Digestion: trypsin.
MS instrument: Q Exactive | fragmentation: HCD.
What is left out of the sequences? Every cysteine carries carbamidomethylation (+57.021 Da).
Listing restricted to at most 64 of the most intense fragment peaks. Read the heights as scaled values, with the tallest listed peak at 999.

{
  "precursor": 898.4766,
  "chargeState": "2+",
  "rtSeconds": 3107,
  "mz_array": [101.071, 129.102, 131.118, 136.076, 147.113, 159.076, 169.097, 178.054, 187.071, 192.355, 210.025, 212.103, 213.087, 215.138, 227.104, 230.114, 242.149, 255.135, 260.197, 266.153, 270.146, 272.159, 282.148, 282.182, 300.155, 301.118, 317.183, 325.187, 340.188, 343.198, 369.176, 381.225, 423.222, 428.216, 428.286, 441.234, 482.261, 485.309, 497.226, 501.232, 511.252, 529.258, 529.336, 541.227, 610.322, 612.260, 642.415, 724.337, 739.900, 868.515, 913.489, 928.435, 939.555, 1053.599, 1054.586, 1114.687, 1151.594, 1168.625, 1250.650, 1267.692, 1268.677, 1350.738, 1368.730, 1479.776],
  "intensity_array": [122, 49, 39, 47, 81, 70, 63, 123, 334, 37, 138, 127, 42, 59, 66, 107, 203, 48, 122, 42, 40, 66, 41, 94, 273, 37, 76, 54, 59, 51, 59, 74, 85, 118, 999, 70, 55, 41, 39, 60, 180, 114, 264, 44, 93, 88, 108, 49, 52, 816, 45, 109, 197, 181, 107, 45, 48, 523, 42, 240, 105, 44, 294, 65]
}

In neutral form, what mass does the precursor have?
The calculation (m/z − 1.00728) × 2 returns 1794.939 Da.

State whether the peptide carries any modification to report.
No, none to report.

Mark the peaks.
* 101.071 = imm. Q
* 129.102 = y1-H2O
* 147.113 = y1
* 159.076 = a2
* 169.097 = internal-AP
* 187.071 = b2
* 212.103 = internal-QT-H2O
* 215.138 = internal-LT
* 227.104 = internal-PE
* 230.114 = internal-QT
* 242.149 = internal-LQ
* 260.197 = y2
* 270.146 = internal-TPA
* 272.159 = a3
* 282.148 = b3-H2O
* 282.182 = internal-PAL
* 300.155 = b3
* 325.187 = internal-LQT-H2O
* 340.188 = internal-PEL
* 343.198 = internal-LQT
* 428.216 = b4
* 428.286 = y4
* 441.234 = internal-PELT
* 511.252 = b5-H2O
* 529.258 = b5
* 529.336 = y5
* 610.322 = b6-H2O
* 642.415 = y6
* 739.900 = y14-H2O 2+
* 868.515 = y8
* 928.435 = b9
* 939.555 = y9
* 1053.599 = y10
* 1151.594 = y11-NH3
* 1168.625 = y11
* 1250.650 = y12-NH3
* 1267.692 = y12
* 1350.738 = y13-H2O
* 1368.730 = y13
* 1479.776 = y14-NH3

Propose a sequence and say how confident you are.
DALQTVDNAPELTPALK - very high, 99%

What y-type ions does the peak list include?
y1, y2, y4, y5, y6, y8, y9, y10, y11, y12 and y13.

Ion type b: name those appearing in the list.
b2, b3, b4, b5 and b9.

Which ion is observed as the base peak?
The signal at m/z 428.286 is annotated y4: the last 4 residues (PALK), charge 1+.